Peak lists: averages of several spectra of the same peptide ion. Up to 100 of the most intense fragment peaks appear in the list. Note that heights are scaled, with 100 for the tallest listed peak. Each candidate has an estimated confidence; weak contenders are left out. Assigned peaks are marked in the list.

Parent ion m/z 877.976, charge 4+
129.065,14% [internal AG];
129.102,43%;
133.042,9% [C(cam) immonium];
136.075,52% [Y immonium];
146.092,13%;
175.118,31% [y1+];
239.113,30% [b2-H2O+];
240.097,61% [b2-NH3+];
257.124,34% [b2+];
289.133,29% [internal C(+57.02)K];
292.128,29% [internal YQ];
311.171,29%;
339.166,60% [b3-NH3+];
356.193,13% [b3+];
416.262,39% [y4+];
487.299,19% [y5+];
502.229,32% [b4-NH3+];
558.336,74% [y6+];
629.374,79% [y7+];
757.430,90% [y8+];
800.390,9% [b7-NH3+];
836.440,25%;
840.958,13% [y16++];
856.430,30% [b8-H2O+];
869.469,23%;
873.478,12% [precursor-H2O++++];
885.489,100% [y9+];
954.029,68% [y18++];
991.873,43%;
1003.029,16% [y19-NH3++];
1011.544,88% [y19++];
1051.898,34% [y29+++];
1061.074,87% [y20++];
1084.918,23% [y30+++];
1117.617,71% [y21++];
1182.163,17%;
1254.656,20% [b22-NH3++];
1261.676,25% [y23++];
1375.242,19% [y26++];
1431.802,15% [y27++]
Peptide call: QQVYQLGGIC(+57.02)KLVDLLRSPNQNVQQAAAGALR
ID confidence: firm
Mods: carbamidomethylation on C10
Molecular formula: C151H254N48O46S
Explained intensity: 87%
From protein: Plakophilin-1 (PKP1, Q13835)
Position in protein: 281-312
Taxon: Homo sapiens

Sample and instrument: The analysed material came from Homo sapiens. Which fragmentation method? HCD.